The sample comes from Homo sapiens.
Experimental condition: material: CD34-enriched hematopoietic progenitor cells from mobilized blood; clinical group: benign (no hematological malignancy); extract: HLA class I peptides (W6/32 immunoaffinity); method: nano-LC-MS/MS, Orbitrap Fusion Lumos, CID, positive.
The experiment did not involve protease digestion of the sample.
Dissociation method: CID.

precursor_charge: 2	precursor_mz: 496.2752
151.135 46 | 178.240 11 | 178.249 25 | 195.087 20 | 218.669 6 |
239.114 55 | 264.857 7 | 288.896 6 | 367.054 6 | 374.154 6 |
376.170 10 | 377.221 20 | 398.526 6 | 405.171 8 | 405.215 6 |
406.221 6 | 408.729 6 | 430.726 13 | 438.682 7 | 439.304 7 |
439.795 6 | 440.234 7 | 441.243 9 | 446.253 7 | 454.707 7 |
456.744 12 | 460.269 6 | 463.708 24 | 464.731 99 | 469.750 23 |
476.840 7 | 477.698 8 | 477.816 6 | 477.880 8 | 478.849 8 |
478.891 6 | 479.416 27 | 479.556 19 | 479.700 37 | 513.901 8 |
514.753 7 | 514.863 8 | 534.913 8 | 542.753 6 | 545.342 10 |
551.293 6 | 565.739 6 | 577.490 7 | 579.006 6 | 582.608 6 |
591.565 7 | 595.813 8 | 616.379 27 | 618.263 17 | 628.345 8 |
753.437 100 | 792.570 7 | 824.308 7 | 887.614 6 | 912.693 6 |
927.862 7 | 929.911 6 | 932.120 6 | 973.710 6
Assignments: b2+ = 239.114; b3+ = 376.170; y7++ = 377.221; b8++ = 430.726; y5+ = 545.342; y6+ = 616.379; y7+ = 753.437
Sequences that fit:
#1 THHAARVSL (0.80)
#2 THHGALRSI (0.20)
The fragments do not clearly separate these candidates.
Measured neutral mass: 990.536 Da